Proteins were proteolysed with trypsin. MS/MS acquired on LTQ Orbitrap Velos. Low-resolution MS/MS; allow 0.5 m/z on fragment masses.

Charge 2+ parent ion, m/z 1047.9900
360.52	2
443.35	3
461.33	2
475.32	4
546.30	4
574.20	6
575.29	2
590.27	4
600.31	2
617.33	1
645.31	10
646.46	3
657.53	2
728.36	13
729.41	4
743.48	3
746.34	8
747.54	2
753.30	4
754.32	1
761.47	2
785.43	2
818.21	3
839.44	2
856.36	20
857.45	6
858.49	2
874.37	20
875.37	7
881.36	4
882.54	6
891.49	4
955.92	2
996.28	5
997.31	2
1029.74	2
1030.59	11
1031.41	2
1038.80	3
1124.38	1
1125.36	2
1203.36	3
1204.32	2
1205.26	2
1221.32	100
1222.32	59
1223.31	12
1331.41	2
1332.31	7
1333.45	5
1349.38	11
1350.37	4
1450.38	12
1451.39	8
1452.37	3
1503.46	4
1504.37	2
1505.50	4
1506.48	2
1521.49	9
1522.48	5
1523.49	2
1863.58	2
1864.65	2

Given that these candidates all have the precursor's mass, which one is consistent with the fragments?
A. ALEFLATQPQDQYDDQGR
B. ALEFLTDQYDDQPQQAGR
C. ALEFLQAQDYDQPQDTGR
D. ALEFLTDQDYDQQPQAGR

The answer is A.

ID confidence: 0.99
Peaks accounted for:
* 475.32 = y4
* 546.30 = a5
* 574.20 = b5
* 575.29 = b5 iso1
* 590.27 = y5
* 645.31 = b6
* 646.46 = b6 iso1
* 728.36 = b7-H2O
* 729.41 = b7-H2O iso1
* 746.34 = b7
* 753.30 = y6
* 754.32 = y6 iso1
* 856.36 = b8-H2O
* 874.37 = b8
* 875.37 = b8 iso1
* 881.36 = y7
* 891.49 = y15++
* 996.28 = y8
* 997.31 = y8 iso1
* 1038.80 = p-H2O++
* 1203.36 = y10-H2O
* 1221.32 = y10
* 1222.32 = y10 iso1
* 1331.41 = y11-H2O
* 1332.31 = y11-NH3
* 1333.45 = y11-NH3 iso1
* 1349.38 = y11
* 1350.37 = y11 iso1
* 1450.38 = y12
* 1451.39 = y12 iso1
* 1503.46 = y13-H2O
* 1504.37 = y13-H2O iso1
* 1505.50 = b13
* 1506.48 = b13 iso1
* 1521.49 = y13
* 1522.48 = y13 iso1